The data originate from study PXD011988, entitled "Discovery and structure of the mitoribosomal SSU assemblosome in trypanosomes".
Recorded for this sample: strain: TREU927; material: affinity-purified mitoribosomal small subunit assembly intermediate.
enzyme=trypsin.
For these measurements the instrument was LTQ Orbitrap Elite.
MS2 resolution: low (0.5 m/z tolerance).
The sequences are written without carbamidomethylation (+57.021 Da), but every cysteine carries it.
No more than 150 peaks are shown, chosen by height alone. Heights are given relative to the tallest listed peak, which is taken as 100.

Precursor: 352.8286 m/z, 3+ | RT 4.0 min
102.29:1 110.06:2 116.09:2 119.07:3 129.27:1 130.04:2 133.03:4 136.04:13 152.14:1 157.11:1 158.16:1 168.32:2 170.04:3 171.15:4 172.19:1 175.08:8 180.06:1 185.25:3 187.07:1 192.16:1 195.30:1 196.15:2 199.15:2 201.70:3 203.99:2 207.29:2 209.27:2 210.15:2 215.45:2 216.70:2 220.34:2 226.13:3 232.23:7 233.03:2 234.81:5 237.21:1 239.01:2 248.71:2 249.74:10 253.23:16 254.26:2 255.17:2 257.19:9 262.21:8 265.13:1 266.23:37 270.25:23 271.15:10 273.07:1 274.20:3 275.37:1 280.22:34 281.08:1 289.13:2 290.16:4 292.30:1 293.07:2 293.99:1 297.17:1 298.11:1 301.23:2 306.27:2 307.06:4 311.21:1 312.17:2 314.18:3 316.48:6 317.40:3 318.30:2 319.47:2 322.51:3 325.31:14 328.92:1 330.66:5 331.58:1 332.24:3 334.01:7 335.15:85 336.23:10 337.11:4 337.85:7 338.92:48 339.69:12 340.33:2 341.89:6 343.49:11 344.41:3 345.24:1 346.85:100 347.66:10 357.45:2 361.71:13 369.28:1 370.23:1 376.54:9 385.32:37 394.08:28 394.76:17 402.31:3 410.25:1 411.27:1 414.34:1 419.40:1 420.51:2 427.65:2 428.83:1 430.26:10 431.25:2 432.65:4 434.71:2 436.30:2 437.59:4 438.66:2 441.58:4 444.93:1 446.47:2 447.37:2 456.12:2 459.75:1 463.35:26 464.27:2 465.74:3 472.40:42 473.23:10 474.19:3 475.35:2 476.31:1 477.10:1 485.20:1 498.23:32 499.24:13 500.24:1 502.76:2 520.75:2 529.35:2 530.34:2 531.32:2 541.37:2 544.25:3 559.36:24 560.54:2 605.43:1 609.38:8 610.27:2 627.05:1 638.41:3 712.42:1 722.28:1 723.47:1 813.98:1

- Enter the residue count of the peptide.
  Residues: 7.

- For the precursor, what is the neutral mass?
  Using (m/z − 1.00728) × 3, the mass is 1055.464 Da.

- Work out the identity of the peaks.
  175.08 is y1 +R; 335.15 is y2 +C; 498.23 is y3 +Y; 249.74 is y3^2; 314.18 is y4^2 +E; 394.08 is y5^2 +C; 472.40 is y6^2 +R; 270.25 is b2 +LR; 430.26 is b3 +C; 559.36 is b4 +E; 280.22 is b4^2; 361.71 is b5^2 +Y; 385.32 is y5-H2O^2; 463.35 is y6-H2O^2; 253.23 is b2-NH3; 402.31 is a3; 346.85 is prec-H2O^3; 136.04 is immonium Y; 431.25 is b3 iso1; 499.24 is y3 iso1; 560.54 is b4 iso1

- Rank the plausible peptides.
  LRCEYCR
Reliability: confident
Lower-ranked matches: none